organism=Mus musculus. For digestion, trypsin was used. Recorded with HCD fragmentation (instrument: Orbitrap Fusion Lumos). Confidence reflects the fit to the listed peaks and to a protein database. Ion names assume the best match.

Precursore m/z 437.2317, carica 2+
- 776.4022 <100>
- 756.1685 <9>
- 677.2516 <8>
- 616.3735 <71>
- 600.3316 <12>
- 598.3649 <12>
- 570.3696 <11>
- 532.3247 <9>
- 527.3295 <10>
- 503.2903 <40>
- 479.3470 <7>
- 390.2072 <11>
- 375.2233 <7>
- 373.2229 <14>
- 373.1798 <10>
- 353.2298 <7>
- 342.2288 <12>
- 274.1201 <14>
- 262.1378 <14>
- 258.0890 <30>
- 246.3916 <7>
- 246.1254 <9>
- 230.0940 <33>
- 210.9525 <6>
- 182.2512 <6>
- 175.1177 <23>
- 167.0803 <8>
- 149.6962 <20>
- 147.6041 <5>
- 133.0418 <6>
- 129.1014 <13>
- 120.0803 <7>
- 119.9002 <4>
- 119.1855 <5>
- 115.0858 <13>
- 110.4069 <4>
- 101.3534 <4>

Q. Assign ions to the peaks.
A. 175.1177 (y1 +R), 390.2072 (y3 +TN), 503.2903 (y4 +L), 616.3735 (y5 +L), 776.4022 (y6 +C[+57.0215]), 258.0890 (b2 +PC[+57.0215]), 373.1798 (y3-17), 598.3649 (y5-18), 230.0940 (a2), 246.1254 (int C[+57.0215]L-28), 274.1201 (int C[+57.0215]L), 133.0418 (imm C(cam))

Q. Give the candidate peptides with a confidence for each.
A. PC[+57.0215]LLTNR (firm)

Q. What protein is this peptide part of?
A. Eosinophil peroxidase (Epx, P49290), residues 359 to 365 (other genes whose proteins hold it: 1).

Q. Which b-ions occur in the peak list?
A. b2.

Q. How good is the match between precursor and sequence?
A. From the calculated m/z, 437.2342, an error of -5.7 ppm follows.